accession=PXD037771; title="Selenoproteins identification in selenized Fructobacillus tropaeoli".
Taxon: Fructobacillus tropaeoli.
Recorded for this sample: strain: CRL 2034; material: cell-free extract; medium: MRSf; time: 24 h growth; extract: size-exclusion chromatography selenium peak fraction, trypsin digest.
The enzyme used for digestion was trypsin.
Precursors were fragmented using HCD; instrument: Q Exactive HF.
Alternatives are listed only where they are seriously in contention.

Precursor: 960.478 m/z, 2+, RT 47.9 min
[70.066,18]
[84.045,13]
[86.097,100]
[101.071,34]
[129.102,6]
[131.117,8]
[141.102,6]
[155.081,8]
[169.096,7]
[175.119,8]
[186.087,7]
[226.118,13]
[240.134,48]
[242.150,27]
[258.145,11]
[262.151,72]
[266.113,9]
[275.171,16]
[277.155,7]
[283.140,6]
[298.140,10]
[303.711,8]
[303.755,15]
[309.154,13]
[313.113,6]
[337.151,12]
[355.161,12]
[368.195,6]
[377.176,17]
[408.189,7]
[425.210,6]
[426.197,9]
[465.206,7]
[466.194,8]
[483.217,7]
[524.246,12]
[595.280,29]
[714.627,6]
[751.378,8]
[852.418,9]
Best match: GSLQGPAEQTVTGVAFDSR
Probability: 90%
Mods: none | Elemental formula: C81H130N24O30 | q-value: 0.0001 | From protein: UDP-N-acetylmuramoyl-tripeptide--D-alanyl-D-alanine ligase (murF, A0ABN9YU68)
Assigned peaks:
[70.066,18] P immonium
[84.045,13] E-H2O immonium
[86.097,100] L/I immonium
[101.071,34] Q immonium
[129.102,6] ?
[131.117,8] ?
[141.102,6] int(PA-CO)
[155.081,8] int(GP)
[169.096,7] int(PA)
[175.119,8] y1
[186.087,7] int(QG)
[226.118,13] int(GPA)
[240.134,48] b3-H2O
[242.150,27] int(LQ)
[258.145,11] b3
[262.151,72] y2
[266.113,9] ?
[275.171,16] ?
[277.155,7] ?
[283.140,6] int(QGP)
[298.140,10] int(PAE)
[303.711,8] ?
[303.755,15] ?
[309.154,13] ?
[313.113,6] ?
[337.151,12] ?
[355.161,12] int(GPAE)
[368.195,6] b4-H2O
[377.176,17] y3
[408.189,7] ?
[425.210,6] b5-H2O
[426.197,9] b5-NH3
[465.206,7] ?
[466.194,8] ?
[483.217,7] ?
[524.246,12] y4
[595.280,29] y5
[714.627,6] ?
[751.378,8] y7
[852.418,9] y8